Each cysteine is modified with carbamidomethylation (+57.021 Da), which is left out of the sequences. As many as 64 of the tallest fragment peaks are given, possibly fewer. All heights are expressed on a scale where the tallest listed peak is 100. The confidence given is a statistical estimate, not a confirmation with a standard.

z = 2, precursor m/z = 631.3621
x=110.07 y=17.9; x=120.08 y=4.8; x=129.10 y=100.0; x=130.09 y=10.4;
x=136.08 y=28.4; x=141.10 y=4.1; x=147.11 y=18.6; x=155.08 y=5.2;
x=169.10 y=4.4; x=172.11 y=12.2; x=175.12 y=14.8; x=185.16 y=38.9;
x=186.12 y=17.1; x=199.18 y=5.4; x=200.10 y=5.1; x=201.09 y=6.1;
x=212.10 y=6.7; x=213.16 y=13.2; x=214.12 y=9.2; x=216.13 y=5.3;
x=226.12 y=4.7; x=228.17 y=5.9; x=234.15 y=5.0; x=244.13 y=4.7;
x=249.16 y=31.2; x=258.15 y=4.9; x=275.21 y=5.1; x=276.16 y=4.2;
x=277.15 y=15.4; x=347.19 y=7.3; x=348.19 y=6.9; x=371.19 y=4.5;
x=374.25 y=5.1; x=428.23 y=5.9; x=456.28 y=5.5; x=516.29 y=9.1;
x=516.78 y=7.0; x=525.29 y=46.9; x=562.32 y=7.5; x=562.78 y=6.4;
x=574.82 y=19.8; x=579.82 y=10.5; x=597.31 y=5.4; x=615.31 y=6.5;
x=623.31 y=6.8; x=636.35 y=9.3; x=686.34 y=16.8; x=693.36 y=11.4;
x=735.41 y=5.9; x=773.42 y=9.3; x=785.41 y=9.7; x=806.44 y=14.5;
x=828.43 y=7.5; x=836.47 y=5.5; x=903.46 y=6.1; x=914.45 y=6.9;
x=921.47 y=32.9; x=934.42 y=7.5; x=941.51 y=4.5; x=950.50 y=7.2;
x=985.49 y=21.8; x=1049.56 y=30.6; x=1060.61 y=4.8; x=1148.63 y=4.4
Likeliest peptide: IVKDLMSKAEK
Probability: 99%
Alternative assignments: none
Mods: none
Error: -1.2 ppm
Protein match: Phosphoglycerate kinase 1 (PGK1, P00558)
Location: 265-275
Organism: Homo sapiens
Order not shown by the fragments: S7-K8
Explained peaks: 147.11: y1+ | 276.16: y2+ | 347.19: y3+ | 562.32: y5+ | 693.36: y6+ | 806.44: y7+ | 921.47: y8+ | 1049.56: y9+ | 525.29: y9++ | 1148.63: y10+ | 574.82: y10++ | 213.16: b2+ | 456.28: b4+ | 129.10: y1-H2O+ | 130.09: y1-NH3+ | 258.15: y2-H2O+ | 903.46: y8-H2O+ | 516.29: y9-H2O++ | 516.78: y9-NH3++ | 185.16: a2+

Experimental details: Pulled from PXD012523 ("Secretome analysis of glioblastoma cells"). Sample origin: Homo sapiens. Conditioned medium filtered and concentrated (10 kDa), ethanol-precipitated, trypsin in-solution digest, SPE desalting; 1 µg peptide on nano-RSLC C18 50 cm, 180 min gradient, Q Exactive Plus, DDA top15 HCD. The sample: strain: LN308 glioblastoma cell line; material: conditioned medium (secretome); medium: serum-free DMEM; extract: ethanol-precipitated proteins, tryptic digest. The peptides come from proteins digested with trypsin. Acquired with HCD fragmentation.